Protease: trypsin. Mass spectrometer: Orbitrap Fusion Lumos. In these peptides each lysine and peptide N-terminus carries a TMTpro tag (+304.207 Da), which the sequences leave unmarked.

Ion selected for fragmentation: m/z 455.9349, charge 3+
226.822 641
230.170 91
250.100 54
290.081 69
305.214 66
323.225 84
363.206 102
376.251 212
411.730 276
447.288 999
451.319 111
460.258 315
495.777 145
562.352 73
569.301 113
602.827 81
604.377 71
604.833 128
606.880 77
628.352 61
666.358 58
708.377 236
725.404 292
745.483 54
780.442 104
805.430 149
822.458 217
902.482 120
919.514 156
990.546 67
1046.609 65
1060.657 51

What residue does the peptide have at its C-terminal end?
R, arginine.

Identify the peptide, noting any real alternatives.
1. AAPPPAQ[+0.9840]RPR 95%

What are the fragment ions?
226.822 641 none
230.170 91 none
250.100 54 none
290.081 69 none
305.214 66 tag ion
323.225 84 none
363.206 102 y6++
376.251 212 b1
411.730 276 y7++
447.288 999 b2
451.319 111 none
460.258 315 y8++
495.777 145 y9++
562.352 73 none
569.301 113 none
602.827 81 none
604.377 71 none
604.833 128 none
606.880 77 none
628.352 61 y5
666.358 58 none
708.377 236 y6-NH3
725.404 292 y6
745.483 54 none
780.442 104 none
805.430 149 y7-NH3
822.458 217 y7
902.482 120 y8-NH3
919.514 156 y8
990.546 67 y9
1046.609 65 none
1060.657 51 none

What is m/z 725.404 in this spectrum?
Ion: y6. m/z: 725.404. Corresponds to the last 6 residues (PAQRPR), charge 1+.

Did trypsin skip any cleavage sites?
Zero missed sites.